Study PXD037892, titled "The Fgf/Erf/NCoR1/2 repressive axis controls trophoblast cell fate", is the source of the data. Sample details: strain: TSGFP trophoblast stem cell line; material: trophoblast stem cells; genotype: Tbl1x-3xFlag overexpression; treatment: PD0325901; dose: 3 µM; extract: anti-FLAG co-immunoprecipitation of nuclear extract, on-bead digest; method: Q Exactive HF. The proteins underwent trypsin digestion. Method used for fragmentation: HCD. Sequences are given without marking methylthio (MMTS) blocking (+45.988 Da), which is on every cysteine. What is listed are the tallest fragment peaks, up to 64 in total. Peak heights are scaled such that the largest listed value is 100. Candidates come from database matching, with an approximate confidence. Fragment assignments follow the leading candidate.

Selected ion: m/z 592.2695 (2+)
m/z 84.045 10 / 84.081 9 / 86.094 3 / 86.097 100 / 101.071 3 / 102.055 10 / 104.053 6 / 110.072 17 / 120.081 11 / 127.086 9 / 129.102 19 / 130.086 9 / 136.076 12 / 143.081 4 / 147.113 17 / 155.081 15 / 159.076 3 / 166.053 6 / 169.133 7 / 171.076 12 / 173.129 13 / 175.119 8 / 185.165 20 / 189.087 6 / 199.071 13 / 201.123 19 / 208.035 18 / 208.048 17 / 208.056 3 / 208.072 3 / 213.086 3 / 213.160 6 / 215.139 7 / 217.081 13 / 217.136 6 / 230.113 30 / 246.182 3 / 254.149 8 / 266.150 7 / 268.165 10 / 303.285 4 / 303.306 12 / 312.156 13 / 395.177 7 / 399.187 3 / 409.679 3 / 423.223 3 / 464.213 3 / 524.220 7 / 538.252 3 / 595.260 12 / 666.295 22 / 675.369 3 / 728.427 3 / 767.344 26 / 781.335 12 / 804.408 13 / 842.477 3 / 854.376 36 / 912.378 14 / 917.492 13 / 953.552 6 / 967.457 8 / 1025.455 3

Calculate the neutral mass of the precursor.
With 1.00728 as the proton mass, (m/z − 1.00728) × 2 = 1182.524 Da.

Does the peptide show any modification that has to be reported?
No reportable modification.

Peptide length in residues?
A total of 11 residues.

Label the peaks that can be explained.
147.113 y1; 246.182 y2; 395.177 y3; 524.220 y4; 595.260 y5; 666.295 y6; 767.344 y7; 854.376 y8; 967.457 y9; 217.081 b2; 129.102 y1-H2O; 130.086 y1-NH3; 199.071 b2-H2O; 312.156 b3-H2O; 399.187 b4-H2O; 102.055 a1; 189.087 a2; 143.081 internal AA; 173.129 internal SL-CO; 201.123 internal SL; 84.045 imm. E-H2O; 84.081 imm. K-NH3; 86.097 imm. L/I

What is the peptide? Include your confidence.
* ESLSTAAECVK (99%)

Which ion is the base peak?
That's imm. L/I at m/z 86.097, in other words the immonium ion of leucine or isoleucine.